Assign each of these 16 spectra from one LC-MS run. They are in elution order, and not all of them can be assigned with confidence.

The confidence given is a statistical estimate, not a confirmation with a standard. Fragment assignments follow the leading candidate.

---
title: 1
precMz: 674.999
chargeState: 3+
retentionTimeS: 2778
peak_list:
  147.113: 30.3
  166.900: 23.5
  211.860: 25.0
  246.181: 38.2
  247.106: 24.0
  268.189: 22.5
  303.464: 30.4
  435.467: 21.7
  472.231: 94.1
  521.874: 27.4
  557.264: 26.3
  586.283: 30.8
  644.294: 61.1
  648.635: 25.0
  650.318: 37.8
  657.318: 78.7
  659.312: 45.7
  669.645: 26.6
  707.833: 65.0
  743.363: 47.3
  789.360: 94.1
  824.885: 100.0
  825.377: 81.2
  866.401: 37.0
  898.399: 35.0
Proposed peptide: no reliable match
Precursor neutral mass: 2021.975 Da

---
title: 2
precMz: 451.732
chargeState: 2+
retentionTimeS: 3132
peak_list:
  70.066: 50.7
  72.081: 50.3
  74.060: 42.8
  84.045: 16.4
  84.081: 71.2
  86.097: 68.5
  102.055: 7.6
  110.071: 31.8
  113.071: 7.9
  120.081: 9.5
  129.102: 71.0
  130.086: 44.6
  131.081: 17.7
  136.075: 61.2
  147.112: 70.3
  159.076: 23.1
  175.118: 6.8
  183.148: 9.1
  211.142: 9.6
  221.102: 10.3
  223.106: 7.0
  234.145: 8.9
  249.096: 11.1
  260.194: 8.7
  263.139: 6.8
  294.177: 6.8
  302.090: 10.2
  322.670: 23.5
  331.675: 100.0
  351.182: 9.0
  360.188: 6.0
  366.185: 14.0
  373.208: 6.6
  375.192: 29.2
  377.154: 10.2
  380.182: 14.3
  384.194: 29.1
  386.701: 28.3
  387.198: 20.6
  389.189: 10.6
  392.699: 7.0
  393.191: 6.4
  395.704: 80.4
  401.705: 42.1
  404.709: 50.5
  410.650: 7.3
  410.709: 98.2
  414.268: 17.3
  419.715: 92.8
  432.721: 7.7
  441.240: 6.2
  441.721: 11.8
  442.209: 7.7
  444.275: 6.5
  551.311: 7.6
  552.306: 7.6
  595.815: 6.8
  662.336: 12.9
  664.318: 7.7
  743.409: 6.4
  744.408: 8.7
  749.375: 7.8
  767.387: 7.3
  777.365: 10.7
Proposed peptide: not identified
Precursor neutral mass: 901.449 Da

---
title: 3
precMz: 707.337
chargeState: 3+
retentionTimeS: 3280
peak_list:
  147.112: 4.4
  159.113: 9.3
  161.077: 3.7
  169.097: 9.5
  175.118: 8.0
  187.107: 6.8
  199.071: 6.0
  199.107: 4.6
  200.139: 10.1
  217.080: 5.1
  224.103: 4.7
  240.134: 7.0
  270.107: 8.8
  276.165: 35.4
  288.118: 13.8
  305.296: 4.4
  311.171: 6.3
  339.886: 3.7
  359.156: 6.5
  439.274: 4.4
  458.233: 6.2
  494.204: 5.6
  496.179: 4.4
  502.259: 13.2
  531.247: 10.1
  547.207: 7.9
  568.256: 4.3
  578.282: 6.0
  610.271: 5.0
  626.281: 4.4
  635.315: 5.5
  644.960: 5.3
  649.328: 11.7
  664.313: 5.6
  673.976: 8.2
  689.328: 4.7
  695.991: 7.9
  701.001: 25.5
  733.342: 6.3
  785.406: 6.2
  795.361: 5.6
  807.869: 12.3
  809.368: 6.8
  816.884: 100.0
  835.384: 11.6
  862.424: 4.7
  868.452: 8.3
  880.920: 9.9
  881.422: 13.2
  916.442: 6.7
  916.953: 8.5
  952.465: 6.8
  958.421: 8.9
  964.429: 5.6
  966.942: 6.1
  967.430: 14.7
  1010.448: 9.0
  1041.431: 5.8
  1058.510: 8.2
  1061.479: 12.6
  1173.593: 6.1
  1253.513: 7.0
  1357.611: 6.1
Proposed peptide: unknown
Precursor neutral mass: 2118.989 Da

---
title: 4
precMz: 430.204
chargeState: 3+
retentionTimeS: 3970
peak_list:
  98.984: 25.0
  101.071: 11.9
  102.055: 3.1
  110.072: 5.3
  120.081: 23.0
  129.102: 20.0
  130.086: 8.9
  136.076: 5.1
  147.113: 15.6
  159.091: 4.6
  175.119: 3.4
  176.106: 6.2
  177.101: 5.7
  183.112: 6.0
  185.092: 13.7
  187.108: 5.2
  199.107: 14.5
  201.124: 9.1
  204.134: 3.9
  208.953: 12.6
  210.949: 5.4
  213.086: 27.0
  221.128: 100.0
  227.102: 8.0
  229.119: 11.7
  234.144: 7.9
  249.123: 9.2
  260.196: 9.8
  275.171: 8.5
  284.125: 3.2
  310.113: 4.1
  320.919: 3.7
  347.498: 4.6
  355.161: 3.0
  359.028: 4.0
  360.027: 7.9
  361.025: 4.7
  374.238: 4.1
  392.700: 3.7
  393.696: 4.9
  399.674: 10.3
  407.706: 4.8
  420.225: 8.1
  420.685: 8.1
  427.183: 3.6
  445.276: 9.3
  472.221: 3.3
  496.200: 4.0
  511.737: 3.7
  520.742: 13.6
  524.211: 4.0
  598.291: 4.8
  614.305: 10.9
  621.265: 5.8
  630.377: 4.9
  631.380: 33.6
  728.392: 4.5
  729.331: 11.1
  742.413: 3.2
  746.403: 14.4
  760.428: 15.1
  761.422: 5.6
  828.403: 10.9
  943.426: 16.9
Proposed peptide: unidentified
Precursor neutral mass: 1287.590 Da

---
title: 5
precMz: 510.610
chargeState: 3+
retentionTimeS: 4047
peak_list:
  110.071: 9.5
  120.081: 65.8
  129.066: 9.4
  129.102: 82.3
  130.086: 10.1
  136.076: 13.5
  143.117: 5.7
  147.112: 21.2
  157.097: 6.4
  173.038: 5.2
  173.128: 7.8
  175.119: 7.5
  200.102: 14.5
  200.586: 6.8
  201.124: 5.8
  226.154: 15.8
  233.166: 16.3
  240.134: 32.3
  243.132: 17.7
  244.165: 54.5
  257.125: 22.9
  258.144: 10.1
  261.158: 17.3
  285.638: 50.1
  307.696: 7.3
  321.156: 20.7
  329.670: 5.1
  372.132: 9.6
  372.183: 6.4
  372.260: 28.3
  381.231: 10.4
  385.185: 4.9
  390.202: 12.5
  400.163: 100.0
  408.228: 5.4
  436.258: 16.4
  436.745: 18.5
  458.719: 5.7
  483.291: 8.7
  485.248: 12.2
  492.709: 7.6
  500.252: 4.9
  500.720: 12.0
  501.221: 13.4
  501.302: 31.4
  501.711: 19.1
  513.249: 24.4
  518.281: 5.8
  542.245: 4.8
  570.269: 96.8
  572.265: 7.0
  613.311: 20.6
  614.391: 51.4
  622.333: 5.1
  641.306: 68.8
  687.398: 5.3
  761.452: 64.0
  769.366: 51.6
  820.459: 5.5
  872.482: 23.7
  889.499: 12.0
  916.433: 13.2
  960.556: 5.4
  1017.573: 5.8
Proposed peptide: no confident match
Precursor neutral mass: 1528.808 Da

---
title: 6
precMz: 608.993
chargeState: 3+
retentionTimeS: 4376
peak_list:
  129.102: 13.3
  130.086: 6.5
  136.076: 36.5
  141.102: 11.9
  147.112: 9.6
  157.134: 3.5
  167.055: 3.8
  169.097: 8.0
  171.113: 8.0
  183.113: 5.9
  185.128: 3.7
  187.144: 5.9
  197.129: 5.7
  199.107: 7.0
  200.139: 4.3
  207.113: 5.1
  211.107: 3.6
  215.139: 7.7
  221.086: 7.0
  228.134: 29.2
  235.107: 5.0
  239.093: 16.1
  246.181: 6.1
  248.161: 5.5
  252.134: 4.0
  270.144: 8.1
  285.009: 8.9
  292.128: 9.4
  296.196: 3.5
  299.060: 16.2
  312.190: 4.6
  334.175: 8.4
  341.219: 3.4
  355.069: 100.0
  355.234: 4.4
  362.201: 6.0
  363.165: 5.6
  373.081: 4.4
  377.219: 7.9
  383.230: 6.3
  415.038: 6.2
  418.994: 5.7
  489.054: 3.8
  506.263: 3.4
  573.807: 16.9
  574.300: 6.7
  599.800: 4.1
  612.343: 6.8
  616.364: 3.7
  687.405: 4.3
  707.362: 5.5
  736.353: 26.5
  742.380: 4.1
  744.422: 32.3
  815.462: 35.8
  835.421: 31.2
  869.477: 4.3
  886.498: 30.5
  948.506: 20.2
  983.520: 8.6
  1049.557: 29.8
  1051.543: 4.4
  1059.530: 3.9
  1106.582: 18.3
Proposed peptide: unidentified
Precursor neutral mass: 1823.957 Da
A peptide near this m/z would explain some peaks: APTLVTEEMVK/2 at m/z 609.33, with 147.112 y1, 169.097 b2, 246.181 y2, 270.144 b3, 377.219 y3, 383.230 b4, 506.263 y4, 736.353 y6, 835.421 y7, 948.506 y8, 1049.557 y9

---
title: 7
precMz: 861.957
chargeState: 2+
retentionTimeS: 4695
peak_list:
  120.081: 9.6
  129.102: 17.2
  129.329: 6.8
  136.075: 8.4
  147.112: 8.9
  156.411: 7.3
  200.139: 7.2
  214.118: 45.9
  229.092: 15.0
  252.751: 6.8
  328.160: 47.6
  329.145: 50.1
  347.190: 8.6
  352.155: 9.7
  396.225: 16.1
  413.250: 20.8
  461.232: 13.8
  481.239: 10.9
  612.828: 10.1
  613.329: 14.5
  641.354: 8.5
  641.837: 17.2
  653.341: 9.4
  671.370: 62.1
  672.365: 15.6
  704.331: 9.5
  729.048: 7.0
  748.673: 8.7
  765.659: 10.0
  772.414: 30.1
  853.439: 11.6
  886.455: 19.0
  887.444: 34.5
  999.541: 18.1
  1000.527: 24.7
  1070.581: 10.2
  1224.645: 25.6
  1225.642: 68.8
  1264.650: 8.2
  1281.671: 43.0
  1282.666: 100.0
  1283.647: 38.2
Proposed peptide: no confident match
Precursor neutral mass: 1721.899 Da

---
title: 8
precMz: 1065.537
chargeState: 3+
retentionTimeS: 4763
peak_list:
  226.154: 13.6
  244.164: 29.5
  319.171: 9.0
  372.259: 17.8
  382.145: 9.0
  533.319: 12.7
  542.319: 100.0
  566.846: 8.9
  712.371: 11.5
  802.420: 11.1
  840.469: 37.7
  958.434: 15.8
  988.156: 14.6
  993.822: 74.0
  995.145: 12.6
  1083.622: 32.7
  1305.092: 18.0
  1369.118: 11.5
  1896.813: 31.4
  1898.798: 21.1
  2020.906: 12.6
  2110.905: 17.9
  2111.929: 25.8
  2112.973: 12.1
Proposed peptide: none found
Precursor neutral mass: 3193.589 Da

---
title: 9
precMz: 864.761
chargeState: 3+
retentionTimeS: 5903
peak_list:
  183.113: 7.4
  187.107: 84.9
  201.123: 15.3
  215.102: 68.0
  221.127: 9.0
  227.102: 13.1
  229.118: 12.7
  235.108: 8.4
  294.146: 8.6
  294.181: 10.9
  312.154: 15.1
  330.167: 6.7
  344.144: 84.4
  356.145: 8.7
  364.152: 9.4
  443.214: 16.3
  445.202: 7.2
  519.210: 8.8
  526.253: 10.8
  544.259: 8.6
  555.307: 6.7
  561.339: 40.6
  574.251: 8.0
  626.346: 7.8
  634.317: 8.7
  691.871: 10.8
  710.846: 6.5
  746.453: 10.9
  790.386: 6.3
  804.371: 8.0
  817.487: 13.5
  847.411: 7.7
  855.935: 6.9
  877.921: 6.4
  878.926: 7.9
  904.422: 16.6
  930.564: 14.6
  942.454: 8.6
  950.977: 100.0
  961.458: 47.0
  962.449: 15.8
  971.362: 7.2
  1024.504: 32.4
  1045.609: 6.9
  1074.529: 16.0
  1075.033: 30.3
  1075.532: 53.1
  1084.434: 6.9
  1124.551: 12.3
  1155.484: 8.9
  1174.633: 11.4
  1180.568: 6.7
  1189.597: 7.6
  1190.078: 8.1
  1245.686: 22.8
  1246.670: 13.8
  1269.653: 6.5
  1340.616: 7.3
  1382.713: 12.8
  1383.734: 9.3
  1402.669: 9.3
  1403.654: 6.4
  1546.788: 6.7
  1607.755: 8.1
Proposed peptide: not identified
Precursor neutral mass: 2591.261 Da
A peptide near this m/z would explain some peaks: DVEVTFPEEYHAEDLAGKPAVFK/3 at m/z 864.43, with 215.102 b2, 294.181 y2, 344.144 b3, 443.214 b4, 544.259 b5, 561.339 y5, 746.453 y7, 1045.609 y10, 1245.686 y12

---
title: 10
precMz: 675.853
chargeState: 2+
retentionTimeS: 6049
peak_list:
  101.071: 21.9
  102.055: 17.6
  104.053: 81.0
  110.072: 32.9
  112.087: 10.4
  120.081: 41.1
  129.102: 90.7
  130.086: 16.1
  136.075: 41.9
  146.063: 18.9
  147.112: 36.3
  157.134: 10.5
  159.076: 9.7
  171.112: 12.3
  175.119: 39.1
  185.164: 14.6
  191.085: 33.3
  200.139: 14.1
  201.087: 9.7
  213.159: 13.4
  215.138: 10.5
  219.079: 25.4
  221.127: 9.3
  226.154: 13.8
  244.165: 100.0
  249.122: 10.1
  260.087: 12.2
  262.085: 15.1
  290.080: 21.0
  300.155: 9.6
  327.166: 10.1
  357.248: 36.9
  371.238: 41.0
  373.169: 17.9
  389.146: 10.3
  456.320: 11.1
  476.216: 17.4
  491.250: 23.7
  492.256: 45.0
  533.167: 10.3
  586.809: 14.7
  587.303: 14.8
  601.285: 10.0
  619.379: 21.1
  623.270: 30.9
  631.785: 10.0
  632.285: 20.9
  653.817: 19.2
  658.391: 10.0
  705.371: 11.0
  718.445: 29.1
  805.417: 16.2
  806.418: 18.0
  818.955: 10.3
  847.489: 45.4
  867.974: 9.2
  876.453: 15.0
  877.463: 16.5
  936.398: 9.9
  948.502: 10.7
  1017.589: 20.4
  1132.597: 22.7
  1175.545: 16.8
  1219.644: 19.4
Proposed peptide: unassigned
Precursor neutral mass: 1349.691 Da

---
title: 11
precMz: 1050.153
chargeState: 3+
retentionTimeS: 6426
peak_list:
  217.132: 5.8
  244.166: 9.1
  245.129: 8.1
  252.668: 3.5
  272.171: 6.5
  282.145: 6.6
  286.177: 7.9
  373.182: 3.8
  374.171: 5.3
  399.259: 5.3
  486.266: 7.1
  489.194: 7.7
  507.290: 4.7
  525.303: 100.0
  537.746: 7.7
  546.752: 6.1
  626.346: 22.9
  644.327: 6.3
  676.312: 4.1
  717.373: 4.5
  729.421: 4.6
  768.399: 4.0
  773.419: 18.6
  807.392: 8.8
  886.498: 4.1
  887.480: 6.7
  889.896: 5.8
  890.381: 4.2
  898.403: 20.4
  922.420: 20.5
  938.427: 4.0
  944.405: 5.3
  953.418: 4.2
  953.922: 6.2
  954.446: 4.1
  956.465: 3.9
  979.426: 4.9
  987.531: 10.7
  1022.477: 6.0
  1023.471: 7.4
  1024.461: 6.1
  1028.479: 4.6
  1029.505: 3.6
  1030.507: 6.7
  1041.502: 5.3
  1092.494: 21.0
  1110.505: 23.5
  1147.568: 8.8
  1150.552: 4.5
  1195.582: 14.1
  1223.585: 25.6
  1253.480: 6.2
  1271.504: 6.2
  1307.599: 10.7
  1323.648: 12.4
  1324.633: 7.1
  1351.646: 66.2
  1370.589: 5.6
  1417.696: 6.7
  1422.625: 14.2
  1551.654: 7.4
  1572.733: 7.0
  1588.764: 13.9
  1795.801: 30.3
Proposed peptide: not identified
Precursor neutral mass: 3147.437 Da

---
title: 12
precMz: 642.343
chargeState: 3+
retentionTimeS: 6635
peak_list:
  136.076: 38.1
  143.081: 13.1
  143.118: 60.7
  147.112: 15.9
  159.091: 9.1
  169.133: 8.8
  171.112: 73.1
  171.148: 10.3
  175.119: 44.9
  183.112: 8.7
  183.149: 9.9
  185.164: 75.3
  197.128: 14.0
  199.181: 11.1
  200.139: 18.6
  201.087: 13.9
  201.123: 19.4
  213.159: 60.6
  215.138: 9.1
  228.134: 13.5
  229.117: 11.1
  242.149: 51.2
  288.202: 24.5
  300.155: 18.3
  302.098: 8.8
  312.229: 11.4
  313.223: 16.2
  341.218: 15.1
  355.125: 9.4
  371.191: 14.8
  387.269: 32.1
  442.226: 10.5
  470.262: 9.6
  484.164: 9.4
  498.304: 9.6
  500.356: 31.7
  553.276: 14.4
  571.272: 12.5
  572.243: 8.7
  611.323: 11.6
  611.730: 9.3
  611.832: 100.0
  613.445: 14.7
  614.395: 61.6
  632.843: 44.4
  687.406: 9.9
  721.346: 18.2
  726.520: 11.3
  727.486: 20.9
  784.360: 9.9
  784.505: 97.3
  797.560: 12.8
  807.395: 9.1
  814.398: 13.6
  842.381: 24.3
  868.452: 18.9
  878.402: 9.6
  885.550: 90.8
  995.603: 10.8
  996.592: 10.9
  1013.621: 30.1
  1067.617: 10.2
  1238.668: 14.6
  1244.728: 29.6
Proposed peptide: none found
Precursor neutral mass: 1924.007 Da
A peptide near this m/z would explain some peaks: VAAVEAEGDAQTGINIVLR/3 at m/z 642.68, with 171.112 b2, 175.119 y1, 242.149 b3, 288.202 y2, 341.218 b4, 387.269 y3, 470.262 b5, 500.356 y4, 614.395 y5, 727.486 y6, 784.505 y7, 885.550 y8

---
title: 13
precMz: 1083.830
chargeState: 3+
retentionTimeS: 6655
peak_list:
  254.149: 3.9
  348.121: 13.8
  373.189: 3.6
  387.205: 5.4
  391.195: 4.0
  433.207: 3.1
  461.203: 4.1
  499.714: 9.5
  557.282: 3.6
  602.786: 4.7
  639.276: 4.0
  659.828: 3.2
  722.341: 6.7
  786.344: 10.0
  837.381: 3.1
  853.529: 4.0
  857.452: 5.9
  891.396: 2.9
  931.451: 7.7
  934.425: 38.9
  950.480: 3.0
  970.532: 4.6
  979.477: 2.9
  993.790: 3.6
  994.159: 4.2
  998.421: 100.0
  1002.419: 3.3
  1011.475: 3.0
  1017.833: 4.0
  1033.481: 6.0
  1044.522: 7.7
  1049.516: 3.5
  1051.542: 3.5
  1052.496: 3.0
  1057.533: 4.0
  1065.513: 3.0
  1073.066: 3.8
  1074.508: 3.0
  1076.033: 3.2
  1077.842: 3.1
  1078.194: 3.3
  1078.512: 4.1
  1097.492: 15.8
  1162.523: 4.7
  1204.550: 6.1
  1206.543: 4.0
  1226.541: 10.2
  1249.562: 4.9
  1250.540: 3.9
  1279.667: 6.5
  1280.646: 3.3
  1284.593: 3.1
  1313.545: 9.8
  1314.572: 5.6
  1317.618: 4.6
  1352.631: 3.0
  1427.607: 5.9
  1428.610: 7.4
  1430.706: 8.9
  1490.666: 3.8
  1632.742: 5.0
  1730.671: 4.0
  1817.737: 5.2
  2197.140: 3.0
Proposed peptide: no reliable match
Precursor neutral mass: 3248.468 Da

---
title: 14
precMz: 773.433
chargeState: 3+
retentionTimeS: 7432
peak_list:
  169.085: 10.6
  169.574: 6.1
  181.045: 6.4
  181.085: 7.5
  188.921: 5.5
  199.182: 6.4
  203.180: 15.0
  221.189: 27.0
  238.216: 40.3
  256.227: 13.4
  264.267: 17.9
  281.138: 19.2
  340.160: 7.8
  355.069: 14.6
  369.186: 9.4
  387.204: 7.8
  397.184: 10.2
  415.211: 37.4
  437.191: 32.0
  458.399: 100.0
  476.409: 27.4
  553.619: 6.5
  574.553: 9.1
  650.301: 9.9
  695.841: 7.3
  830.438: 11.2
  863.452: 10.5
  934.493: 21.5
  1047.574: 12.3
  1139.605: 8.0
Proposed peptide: none found
Precursor neutral mass: 2317.277 Da

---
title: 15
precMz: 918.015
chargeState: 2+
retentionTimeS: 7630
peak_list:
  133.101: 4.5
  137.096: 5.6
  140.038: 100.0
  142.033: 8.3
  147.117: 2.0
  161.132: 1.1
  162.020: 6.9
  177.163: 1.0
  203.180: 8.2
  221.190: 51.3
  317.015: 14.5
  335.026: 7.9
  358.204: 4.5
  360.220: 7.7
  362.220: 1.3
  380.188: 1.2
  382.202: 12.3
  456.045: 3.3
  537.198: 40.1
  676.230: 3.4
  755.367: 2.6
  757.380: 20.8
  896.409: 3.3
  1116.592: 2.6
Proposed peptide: unidentified
Precursor neutral mass: 1834.015 Da

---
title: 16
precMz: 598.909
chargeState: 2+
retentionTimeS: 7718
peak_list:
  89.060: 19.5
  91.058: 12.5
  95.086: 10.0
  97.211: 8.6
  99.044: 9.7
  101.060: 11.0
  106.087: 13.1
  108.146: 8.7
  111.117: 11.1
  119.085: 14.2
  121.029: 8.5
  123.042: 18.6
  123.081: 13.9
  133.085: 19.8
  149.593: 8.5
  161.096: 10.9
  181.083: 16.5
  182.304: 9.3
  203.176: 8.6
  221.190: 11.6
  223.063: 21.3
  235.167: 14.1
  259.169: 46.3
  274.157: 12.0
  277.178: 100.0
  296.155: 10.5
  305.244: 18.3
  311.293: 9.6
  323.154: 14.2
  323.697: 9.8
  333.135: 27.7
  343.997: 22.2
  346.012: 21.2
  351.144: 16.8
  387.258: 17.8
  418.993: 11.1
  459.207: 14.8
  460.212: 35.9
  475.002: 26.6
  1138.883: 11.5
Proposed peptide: unassigned
Precursor neutral mass: 1195.803 Da

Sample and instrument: The biological material was derived from Bacillus atrophaeus ATCC 9372. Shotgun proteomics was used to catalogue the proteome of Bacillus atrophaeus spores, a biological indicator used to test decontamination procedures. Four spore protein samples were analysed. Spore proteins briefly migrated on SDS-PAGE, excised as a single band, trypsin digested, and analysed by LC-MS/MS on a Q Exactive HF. The sample: strain: ATCC 9372; material: spores; extract: SDS-PAGE single band, trypsin digest. The protease used was trypsin. The measurements were made on Q Exactive HF.